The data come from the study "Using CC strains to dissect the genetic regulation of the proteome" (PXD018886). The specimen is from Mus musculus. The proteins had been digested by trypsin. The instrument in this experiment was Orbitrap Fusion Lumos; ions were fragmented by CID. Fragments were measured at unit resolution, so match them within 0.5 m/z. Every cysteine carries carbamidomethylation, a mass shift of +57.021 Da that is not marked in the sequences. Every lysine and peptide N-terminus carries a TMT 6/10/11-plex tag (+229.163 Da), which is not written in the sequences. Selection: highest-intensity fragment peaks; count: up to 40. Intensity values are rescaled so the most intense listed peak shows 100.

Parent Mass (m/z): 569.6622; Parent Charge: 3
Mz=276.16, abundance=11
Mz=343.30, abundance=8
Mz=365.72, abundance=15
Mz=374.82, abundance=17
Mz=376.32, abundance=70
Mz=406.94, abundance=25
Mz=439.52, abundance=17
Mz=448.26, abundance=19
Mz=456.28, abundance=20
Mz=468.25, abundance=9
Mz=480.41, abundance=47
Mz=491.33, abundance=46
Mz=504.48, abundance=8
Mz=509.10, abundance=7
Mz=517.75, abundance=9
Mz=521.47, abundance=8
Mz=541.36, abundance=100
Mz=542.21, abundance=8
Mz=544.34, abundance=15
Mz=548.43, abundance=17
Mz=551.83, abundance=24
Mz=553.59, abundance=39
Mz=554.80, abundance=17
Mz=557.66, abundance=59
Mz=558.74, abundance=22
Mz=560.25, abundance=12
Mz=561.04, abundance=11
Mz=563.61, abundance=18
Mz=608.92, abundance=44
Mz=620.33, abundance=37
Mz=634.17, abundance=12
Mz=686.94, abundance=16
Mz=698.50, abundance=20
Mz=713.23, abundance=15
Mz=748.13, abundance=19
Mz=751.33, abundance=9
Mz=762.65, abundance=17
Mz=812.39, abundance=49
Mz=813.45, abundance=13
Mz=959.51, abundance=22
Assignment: LGVVDVFQEDK 99%
Chemical formula: C72[13C]8H129N15[15N]2O23; Calculated mass: 1705.9656 Da; Precursor mass error: -0.5 ppm; Matched intensity: 47%; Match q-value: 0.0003; Order not shown by the fragments: G2-D5
Ion assignments:
mz,ion
343.30,b1+
374.82,y4++
376.32,y1+
406.94,b6++
448.26,y5++
480.41,b7++
491.33,y2+
544.34,b8++
608.92,b9++
620.33,y3+
713.23,b5+
748.13,y4+
812.39,b6+
813.45,b6+ iso1
959.51,b7+